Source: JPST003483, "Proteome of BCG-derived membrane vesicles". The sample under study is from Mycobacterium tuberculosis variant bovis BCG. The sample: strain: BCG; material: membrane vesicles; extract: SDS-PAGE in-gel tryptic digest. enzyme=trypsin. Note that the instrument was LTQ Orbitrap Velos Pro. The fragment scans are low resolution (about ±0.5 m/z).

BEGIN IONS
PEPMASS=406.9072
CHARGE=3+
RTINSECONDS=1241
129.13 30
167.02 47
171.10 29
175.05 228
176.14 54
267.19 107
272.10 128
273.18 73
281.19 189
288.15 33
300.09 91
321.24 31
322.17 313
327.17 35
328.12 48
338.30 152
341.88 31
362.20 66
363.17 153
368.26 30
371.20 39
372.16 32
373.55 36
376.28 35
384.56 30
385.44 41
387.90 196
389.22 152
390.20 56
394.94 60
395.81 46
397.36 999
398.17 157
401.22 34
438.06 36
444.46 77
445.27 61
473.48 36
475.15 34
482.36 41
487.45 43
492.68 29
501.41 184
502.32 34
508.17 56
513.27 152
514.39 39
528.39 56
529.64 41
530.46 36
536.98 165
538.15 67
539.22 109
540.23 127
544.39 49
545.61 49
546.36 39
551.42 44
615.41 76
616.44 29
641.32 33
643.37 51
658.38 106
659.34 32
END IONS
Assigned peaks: b4^2 281.19, b2 327.17, b5^2 338.30, b6^2 387.90, b8^2 501.41, b9^2 536.98, y6 658.38, y6 M+1 659.34
Leading candidate: [Carbamidomethyl]-RIPHNVLNAK (low, 60%); alternatively RIPH[Carbamidomethyl]NVLNAK (very low, 10%); alternatively another sequence or form (very low, 30%)
The doubt is over which residue is modified.